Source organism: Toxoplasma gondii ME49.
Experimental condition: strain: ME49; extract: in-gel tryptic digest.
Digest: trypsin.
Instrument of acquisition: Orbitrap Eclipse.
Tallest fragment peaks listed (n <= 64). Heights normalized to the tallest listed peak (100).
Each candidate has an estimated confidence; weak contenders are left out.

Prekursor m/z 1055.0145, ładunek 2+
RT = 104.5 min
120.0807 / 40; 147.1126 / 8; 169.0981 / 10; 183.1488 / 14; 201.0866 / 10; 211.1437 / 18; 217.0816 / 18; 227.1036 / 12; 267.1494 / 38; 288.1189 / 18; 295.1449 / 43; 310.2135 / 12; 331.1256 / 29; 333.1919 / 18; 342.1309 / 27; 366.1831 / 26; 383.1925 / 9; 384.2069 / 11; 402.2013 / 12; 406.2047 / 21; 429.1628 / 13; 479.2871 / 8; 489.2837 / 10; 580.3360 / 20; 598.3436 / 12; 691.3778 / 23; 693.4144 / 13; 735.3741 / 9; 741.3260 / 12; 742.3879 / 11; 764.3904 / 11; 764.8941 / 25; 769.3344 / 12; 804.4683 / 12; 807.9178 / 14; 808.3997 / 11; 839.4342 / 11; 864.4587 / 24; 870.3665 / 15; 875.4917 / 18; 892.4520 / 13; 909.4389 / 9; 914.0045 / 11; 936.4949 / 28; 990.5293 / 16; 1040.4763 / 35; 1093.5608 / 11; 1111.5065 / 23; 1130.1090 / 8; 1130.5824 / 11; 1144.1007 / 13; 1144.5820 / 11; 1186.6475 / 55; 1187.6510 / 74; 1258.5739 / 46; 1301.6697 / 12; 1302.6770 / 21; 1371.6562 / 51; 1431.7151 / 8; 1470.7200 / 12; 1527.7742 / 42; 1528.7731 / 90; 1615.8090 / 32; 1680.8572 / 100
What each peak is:
147.1126  y1 +K
333.1919  y2 +W
489.2837  y4 +GV
691.3778  y6 +TT
804.4683  y7 +L
875.4917  y8 +A
990.5293  y9 +D
1186.6475  y11 +PV
1301.6697  y12 +D
1527.7742  y14 +PE
764.3904  y14^2
807.9178  y15^2 +S
295.1449  b2 +FF
366.1831  b3 +A
267.1494  a2
288.1189  internal-AES
342.1309  internal-PED
383.1925  internal-PVDA
429.1628  internal-SPED
120.0807  immonium F
1187.6510  y11 13C
Best candidate: FFAESPEDPVDALTTGVWK
Reliability: 0.99
Mods: none
Molecular formula: C98H141N21O31
Calculated monoisotopic mass: 2108.0102 Da
Mass error: +2.0 ppm
Intensity explained: 37%
Organism: Toxoplasma gondii
Neutral mass: 2108.014 Da
Order not fixed by the main ion series: P6-E7, P9-V10, G16-V17